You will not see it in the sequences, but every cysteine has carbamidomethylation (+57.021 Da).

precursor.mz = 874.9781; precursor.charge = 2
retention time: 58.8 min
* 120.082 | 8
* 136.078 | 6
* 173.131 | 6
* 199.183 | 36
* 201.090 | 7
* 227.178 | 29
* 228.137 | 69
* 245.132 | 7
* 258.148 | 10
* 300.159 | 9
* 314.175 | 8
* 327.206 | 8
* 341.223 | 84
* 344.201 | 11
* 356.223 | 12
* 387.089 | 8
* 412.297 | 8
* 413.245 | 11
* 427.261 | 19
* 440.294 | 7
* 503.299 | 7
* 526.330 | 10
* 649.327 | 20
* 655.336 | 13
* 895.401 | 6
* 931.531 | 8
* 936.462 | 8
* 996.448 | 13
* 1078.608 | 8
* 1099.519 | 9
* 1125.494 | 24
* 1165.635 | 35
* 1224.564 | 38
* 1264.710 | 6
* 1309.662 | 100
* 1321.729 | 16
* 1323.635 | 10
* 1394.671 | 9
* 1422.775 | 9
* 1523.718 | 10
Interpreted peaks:
- 1309.66: y11
- 341.22: b3
- 228.14: b2
- 655.34: y11²⁺
- 1099.52: y9
- 327.21: internal NLV
- 412.30: a4
- 936.46: y8
- 440.29: b4
- 136.08: imm(Y)
Suggested sequence: INLVPLYSEDMVTVR
Certainty: 0.90
Other candidates: none found
Theoretical neutral mass: 1747.9179 Da | Error: +13.6 ppm | Explained intensity: 43% | Backbone bonds with an ion: 5 of 14 | Organism: Carnobacterium maltaromaticum
Probable second peptide in the scan: LIEAVVETDEELMMK [z=2] - b2 227.18, b3 356.22, b4 427.26, b5 526.33, y7 895.40, y8 996.45, y9 1125.49, y10 1224.56, y11 1323.64, y12 1394.67, y13 1523.72

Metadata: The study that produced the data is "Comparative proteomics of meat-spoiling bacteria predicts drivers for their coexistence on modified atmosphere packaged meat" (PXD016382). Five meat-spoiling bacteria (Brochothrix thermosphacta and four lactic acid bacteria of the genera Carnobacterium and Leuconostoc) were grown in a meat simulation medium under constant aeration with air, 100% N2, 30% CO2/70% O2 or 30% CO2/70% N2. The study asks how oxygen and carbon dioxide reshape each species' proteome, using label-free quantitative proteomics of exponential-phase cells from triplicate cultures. The sample: material: bacterial cells; medium: meat simulation medium; time: exponential growth phase. The enzyme used for digestion was trypsin. The mass spectrometer used was Q Exactive HF-X, with HCD as the fragmentation method.